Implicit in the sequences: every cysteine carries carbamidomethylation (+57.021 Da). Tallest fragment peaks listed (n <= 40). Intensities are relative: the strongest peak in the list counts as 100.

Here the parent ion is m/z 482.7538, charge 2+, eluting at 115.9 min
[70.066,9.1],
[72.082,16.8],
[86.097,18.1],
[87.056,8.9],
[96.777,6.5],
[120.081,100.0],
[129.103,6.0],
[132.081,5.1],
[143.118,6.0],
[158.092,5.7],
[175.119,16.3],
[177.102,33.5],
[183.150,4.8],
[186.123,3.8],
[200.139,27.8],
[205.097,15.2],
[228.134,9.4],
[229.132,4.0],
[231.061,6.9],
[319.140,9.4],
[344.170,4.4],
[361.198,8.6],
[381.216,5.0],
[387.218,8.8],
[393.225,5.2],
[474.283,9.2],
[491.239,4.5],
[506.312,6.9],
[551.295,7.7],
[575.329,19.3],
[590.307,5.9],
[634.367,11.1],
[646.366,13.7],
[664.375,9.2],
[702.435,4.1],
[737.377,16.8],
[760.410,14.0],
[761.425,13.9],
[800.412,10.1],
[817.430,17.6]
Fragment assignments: 86.097 (imm. L/I), 87.056 (imm. N), 120.081 (imm. F), 158.092 (y1-NH3+), 175.119 (y1+), 177.102 (a2+), 205.097 (b2+), 319.140 (b3+), 344.170 (y2-NH3+), 361.198 (y2+), 474.283 (y3+), 575.329 (y4+), 646.366 (y5+), 760.410 (y6+), 800.412 (y7-NH3+), 817.430 (y7+)
What it could be:
1. FGNATIWR - 99%
PTMs: none
Formula: C45H65N13O11
Error: +0.4 ppm
Cleavages seen: 7 of 7
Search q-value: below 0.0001
Precursor neutral mass: 963.493 Da

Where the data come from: Digestion enzyme: trypsin. Note that the data were acquired on Q Exactive with HCD fragmentation.